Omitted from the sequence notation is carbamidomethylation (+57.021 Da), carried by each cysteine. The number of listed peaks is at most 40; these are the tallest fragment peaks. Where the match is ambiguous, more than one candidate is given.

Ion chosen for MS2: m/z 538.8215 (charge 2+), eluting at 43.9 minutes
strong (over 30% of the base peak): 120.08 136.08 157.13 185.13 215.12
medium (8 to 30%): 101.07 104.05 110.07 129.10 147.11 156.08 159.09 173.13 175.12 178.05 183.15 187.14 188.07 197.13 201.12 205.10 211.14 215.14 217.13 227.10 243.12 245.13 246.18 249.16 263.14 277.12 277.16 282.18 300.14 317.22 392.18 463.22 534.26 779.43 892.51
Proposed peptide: IALADYIAVK - very high
Molecular formula: C51H85N11O14
Calculated mass: 1075.6277 Da
Error: +0.7 ppm
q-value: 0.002
Labelled peaks:
  147.11 y1
  246.18 y2
  317.22 y3
  779.43 y7
  892.51 y8
  185.13 b2
  129.10 y1-H2O
  157.13 a2
  392.18 int. DYI
  463.22 int. LADY
  136.08 Imm-Y

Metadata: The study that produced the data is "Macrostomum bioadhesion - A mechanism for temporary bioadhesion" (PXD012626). The sample originates from Macrostomum lignano. The study identifies the proteins behind temporary adhesion in the flatworm Macrostomum lignano. Adhesive footprints from intact and tail-amputated worms, deglycosylated tail tissue, and lectin PNA pull-downs with blocked-lectin controls were analysed by LC-MS/MS after digestion with different proteases. Sample conditions: strain: DV1. Proteolysis was carried out with trypsin. The instrument was Q Exactive, and the fragmentation method was HCD.